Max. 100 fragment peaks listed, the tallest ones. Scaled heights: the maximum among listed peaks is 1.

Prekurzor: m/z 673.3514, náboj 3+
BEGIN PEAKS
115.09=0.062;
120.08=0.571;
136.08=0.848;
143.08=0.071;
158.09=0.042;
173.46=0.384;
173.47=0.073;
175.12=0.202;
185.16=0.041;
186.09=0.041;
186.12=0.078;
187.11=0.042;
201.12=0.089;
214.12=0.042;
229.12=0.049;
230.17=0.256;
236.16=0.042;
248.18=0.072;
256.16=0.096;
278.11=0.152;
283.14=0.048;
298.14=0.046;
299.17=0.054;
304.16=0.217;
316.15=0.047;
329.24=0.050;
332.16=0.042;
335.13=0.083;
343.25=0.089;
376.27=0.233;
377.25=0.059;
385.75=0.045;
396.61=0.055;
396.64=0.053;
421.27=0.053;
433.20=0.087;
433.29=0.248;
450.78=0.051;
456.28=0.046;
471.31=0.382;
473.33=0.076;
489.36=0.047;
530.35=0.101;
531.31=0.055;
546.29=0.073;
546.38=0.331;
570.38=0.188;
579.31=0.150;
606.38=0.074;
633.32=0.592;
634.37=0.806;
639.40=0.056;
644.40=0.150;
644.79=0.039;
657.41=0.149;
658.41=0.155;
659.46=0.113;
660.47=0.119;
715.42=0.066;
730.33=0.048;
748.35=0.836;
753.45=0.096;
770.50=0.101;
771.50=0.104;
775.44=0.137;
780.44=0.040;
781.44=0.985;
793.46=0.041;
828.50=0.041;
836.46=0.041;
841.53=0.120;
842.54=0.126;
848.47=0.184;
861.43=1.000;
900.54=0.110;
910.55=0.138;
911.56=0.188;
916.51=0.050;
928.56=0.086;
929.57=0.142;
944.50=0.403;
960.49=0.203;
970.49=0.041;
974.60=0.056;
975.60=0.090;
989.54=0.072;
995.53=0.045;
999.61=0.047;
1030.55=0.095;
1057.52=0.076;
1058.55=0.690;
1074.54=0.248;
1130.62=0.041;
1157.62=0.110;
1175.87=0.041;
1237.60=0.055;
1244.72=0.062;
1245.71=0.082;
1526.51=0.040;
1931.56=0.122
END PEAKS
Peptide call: [+229.1629]-IQYFYNVLDSLEER
Assignment confidence: almost certain
Calculated monoisotopic mass: 2017.0359 Da
Cleavages seen: 13 of 13
Protein: Glutamyl-tRNA(Gln) amidotransferase subunit B, mitochondrial (CTHT_0000490, G0RXV1)
Location: 427-440
Marked peaks: imm. F (120.08) | imm. Y (136.08) | y1-NH3 (158.09) | y1 (175.12) | internal-NV-CO (186.12) | internal-SL (201.12) | internal-NV (214.12) | internal-LD (229.12) | cleaved tag (230.17) | internal-YN (278.11) | internal-LDS-H2O (298.14) | y2 (304.16) | internal-LDS (316.15) | b1 (343.25) | y3 (433.20) | b2 (471.31) | y4 (546.29) | a3 (606.38) | y5 (633.32) | b3 (634.37) | y6-H2O (730.33) | y6 (748.35) | a4 (753.45) | b4 (781.44) | y7 (861.43) | a5 (916.51) | b5 (944.50) | y8 (960.49) | b6 (1058.55) | y9 (1074.54) | b7 (1157.62) | y10 (1237.60)

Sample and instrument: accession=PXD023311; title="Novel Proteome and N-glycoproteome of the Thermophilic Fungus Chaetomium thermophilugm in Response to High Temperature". The material is from Thermochaetoides thermophila. The sample: strain: CGMCC 3.17990; material: mycelium; medium: CCM medium; time: 3 days growth; temperature: 30, 50 and 55 °C mixed in one TMT set; fraction: 9. Proteolysis: trypsin. Fragmentation by HCD; spectra measured on Q Exactive Plus.